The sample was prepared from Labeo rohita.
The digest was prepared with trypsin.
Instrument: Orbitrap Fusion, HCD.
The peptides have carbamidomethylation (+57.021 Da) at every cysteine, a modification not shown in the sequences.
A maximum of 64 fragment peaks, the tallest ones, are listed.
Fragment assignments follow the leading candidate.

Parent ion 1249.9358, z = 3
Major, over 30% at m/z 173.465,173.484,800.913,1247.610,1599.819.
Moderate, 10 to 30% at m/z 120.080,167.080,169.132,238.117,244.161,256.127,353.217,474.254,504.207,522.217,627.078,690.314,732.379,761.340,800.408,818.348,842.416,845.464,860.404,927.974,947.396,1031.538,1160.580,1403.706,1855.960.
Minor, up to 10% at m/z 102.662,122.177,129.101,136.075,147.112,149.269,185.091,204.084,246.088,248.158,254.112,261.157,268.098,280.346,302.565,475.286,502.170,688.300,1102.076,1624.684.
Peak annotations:
1247.610: y10
1599.819: y14
800.913: y14^2+ M+1
1403.706: y12
732.379: y6
927.974: y17^2+
800.408: y14^2+
1031.538: y8
761.340: b8
860.404: b9
238.117: int PSA-H2O
845.464: y7
504.207: b5-H2O
522.217: b5
120.080: immonium F
690.314: b7
353.217: int PVGV
1160.580: y9
256.127: int PSA
167.080: int SP-H2O
248.158: y2
129.101: y1-H2O
475.286: y4
185.091: int SP
147.112: y1
Matches:
1) GTSFEPAAVEGGSATSEEVSPSAPVGVSEWLEQNLTK 0.90
Modifications: none
Molecular formula: C162H251N41O61
Theoretical neutral mass: 3746.7799 Da
Measured neutral mass: 3746.786 Da